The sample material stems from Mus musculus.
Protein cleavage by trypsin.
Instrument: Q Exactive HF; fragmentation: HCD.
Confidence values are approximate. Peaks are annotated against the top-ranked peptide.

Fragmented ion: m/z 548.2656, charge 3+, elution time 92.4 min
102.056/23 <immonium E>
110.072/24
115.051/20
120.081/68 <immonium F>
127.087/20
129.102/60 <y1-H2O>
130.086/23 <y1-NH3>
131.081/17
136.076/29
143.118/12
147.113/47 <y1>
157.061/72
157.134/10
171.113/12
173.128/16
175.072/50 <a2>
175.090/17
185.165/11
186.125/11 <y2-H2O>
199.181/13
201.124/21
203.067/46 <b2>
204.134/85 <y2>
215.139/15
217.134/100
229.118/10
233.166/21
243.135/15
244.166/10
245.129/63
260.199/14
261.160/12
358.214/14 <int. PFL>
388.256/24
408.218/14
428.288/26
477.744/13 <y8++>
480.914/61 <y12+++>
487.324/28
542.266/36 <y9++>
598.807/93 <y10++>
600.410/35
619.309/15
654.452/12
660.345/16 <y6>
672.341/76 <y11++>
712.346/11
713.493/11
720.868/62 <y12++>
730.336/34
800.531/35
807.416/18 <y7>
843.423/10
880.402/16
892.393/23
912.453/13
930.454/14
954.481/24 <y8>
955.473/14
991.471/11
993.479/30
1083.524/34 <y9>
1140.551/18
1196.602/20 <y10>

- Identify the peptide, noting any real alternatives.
  SDPFLEFFRQGDGK (prob. 99%)